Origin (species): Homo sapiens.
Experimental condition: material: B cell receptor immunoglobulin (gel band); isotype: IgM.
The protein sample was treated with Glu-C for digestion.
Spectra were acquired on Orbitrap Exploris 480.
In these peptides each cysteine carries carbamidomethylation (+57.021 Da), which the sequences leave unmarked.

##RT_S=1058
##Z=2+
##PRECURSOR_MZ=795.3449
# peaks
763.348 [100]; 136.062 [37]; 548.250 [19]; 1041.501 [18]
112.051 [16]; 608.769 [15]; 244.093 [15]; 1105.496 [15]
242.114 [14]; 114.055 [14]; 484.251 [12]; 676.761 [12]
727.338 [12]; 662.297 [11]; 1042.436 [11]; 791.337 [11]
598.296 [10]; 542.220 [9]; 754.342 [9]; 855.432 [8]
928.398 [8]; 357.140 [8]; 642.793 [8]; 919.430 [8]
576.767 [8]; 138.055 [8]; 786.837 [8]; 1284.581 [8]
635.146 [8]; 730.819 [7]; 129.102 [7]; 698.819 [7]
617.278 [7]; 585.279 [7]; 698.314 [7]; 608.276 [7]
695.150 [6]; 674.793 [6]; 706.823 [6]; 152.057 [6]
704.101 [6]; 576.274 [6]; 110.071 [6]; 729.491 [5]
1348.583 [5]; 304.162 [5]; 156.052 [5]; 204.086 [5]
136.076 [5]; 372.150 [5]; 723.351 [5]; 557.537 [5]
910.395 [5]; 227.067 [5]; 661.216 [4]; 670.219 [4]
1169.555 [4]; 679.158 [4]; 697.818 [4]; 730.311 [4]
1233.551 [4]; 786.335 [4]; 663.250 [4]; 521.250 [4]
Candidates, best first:
  (+42.01)-AQDQGEKENPM(+15.99)RE 98%
Modifications: acetylation on the N-terminus and oxidation on M11; Theoretical neutral mass: 1588.6787 Da; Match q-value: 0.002; Taxon: Homo sapiens; Residues whose order the peaks leave open: P10-M11, R12-E13
Matched peaks: 114.055: b1 | 242.114: b2 | 304.162: y2 | 357.140: b3 | 372.150: internal-QDQ | 484.251: y4-CH4SO | 542.220: b5 | 548.250: y4 | 585.279: y10-CH4SO 2+ | 598.296: y5-CH4SO | 608.276: y10-H2O 2+ | 608.769: y10-NH3 2+ | 617.278: y10 2+ | 642.793: y11-CH4SO 2+ | 662.297: y5 | 674.793: y11 2+ | 727.338: y6-CH4SO | 730.311: y12-NH3 2+ | 730.819: y12-NH3 2+ iso1 | 763.348: parent-CH4SO 2+ | 786.335: parent-H2O 2+ | 786.837: parent-NH3 2+ | 791.337: y6 | 855.432: y7-CH4SO | 910.395: b8-H2O | 919.430: y7 | 928.398: b8 | 1041.501: y9-CH4SO | 1042.436: b9 | 1105.496: y9 | 1169.555: y10-CH4SO | 1233.551: y10 | 1284.581: y11-CH4SO | 1348.583: y11